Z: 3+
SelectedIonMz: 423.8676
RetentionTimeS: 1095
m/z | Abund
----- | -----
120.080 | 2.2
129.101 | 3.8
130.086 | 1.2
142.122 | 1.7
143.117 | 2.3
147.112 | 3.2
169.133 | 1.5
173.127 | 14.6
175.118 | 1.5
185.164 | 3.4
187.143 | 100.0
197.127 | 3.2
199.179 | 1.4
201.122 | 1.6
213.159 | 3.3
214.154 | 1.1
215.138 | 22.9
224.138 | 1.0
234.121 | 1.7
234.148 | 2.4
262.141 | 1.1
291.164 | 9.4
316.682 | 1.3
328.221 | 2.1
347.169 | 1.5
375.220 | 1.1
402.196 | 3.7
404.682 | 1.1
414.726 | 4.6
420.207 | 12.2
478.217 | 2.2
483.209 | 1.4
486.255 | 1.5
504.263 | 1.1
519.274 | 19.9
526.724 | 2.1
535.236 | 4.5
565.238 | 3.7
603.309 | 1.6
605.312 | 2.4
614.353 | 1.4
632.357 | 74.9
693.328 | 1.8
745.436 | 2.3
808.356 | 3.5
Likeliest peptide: SINFDKC(cam)TER, 90%
Elemental formula: C52H84N16O19S | Theoretical neutral mass: 1268.5819 Da | Intensity explained: 12% | Backbone bonds with an ion: 6 of 9 | Precursor neutral mass: 1268.581 Da
Annotation: 120.080 is F immonium | 173.127 is a2 | 175.118 is y1 | 201.122 is b2 | 347.169 is y5^2 | 404.682 is y6^2 | 478.217 is y7^2 | 526.724 is y8-NH3^2 | 535.236 is y8^2 | 565.238 is y4 | 693.328 is y5 | 808.356 is y6

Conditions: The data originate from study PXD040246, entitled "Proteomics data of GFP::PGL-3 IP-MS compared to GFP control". Biological source: Caenorhabditis elegans. The digest was prepared with trypsin. Instrument: Orbitrap Exploris 480 (fragmentation by HCD).